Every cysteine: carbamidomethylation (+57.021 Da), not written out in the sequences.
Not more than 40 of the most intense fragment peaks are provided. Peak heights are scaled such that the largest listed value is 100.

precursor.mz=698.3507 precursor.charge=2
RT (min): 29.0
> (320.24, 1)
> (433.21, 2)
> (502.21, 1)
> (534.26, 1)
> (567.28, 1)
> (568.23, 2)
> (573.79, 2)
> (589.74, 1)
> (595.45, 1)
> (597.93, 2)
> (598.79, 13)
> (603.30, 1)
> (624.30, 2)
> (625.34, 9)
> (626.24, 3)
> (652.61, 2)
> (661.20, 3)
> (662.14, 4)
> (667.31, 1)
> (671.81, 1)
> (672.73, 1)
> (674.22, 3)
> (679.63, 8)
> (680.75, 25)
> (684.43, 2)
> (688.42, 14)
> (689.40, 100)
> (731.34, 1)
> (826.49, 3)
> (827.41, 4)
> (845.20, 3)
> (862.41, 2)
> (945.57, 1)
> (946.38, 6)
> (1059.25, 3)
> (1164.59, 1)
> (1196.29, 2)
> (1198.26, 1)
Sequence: QAHLTNQYMQR[Label:13C(6)] (confidence 99%)
Mass error: +3.4 ppm; Share of listed intensity explained: 56%; Protein: Polyadenylate-binding protein 1 (Pabpc1, P29341); Location: 375-385; Species: Mus musculus; Precursor neutral mass: 1394.687 Da; Order taken from the database: Q1-A2, H3-L4, N6-R11
Assignments: 845.20 = y6+, 946.38 = y7+, 598.79 = y9++, 625.34 = y10-H2O++, 689.40 = prec-H2O++

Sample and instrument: In terms of species, the sample is from Mus musculus. Sample conditions: strain: TtT/GF; material: cultured cells; silac mix: vehicle (light) and SB431542 TGFβ receptor I inhibitor (heavy); fraction: fraction 22. Protease used: trypsin. Recorded on LTQ Orbitrap. Fragments were measured at unit resolution, so match them within 0.5 m/z.